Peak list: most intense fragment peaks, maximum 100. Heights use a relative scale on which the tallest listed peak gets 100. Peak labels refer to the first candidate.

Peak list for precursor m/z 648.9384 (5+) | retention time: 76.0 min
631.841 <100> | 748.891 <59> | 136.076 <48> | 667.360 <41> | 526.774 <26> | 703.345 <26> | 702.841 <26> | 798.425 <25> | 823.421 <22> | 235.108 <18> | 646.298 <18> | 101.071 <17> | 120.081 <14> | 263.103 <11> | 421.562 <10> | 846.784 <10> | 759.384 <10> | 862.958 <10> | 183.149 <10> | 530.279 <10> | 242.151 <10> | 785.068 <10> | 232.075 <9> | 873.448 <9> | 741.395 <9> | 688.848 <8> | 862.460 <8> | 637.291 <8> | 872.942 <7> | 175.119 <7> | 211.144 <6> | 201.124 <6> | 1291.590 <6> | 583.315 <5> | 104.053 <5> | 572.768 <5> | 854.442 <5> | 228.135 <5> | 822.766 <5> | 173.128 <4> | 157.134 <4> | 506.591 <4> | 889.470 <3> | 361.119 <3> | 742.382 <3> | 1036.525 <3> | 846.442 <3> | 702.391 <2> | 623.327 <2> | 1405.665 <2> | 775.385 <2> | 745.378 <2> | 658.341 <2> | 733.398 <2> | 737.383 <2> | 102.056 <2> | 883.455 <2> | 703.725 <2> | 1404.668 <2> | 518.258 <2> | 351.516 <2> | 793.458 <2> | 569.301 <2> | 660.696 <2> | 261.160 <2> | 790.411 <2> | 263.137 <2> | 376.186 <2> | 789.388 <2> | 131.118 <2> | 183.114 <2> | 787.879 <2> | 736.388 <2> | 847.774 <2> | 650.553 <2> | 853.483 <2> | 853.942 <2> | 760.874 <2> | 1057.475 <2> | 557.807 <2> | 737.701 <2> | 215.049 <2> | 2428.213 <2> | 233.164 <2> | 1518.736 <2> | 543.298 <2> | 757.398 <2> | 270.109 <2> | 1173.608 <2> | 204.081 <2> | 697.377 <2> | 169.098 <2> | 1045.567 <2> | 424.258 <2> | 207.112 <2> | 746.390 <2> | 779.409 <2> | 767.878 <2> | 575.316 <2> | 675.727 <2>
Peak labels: 175.119: y1 +R | 530.279: y4 +AFH | 526.774: y9^2 | 351.516: y9^3 | 583.315: y10^2 +L | 631.841: y11^2 +P | 421.562: y11^3 | 667.360: y12^2 +A | 748.891: y13^2 +Y | 798.425: y14^2 +V | 862.460: y15^2 +Q | 575.316: y15^3 | 232.075: b2 +AC(+57.02) | 361.119: b3 +E | 1057.475: b9 | 572.768: b10^2 +S | 1291.590: b11 +F | 646.298: b11^2 | 1404.668: b12 +L | 702.841: b12^2 | 759.384: b13^2 +L | 823.421: b14^2 +Q | 872.942: b15^2 +V | 518.258: y9-NH3^2 | 623.327: y11-NH3^2 | 853.942: y15-NH3^2 | 637.291: b11-H2O^2 | 204.081: a2 | 169.098: internal AP | 173.128: internal LS-CO | 183.114: internal LS-H2O | 183.149: internal PL-CO | 201.124: internal LS | 207.112: internal SF-CO | 211.144: internal PL | 228.135: internal QV | 233.164: internal FL-CO | 235.108: internal SF | 242.151: internal LQ | 261.160: internal FL | 263.137: internal VY | 101.071: immonium Q | 102.056: immonium E | 120.081: immonium F | 136.076: immonium Y | 703.345: b12^2 M+1 | 862.958: y15^2 M+1 | 873.448: b15^2 M+1 | 1405.665: b12 M+1
Proposed peptides:
* AC(+57.02)ELC(+57.02)GRPLSFLLQVYAPLPGRPDAFHR, probability 99%
Mods: carbamidomethylation on C2 and carbamidomethylation on C5
Formula: C146H226N42O38S2
Precursor mass error: +2.2 ppm
Explained intensity: 80%
Backbone bonds with an ion: 15 of 27
Species: Homo sapiens
Precursor neutral mass: 3239.656 Da

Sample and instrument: Sample origin: Homo sapiens. Sample details: strain: Jurkat; extract: K-GG peptide immunoprecipitation; method: SILAC triple labelling (light/medium/heavy), basic reversed-phase fractionation; fraction: basic reversed-phase fraction 5. Which fragmentation method? HCD.